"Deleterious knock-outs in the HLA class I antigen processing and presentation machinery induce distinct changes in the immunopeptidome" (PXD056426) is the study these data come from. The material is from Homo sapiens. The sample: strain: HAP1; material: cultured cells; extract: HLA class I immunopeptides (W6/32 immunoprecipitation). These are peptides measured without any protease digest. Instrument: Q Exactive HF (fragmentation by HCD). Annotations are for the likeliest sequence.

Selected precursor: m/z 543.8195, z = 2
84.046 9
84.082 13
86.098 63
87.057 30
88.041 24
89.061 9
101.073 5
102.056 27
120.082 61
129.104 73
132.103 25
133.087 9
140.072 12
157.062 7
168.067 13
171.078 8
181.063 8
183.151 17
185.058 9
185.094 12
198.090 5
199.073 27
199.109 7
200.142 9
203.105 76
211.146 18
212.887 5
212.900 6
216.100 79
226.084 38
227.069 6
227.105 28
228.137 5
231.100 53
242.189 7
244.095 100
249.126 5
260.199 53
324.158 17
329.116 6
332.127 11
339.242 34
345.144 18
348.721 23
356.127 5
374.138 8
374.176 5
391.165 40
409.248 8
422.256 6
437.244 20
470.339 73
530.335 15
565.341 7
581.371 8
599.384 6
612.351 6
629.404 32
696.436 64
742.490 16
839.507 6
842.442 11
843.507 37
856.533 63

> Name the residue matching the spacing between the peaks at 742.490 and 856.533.
That is a gap of 114.043, so it matches asparagine (N) (residue mass 114.043).

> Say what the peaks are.
  132.103 y1
  530.335 y4
  629.404 y5
  742.490 y6
  856.533 y7
  231.100 b2
  345.144 b3
  842.442 b7
  839.507 y7-NH3
  203.105 a2
  84.046 immonium E-H2O
  86.098 immonium L/I
  87.057 immonium N
  102.056 immonium E

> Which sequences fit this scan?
{"TENLVRELL": "99%"}
Probable co-eluting peptide: NEFPEPIKL, 2+, precursor 543.80. Ions: b2 244.095, y2 260.199, b3 391.165, y4 470.339, y5 599.384, y6 696.436, y7 843.507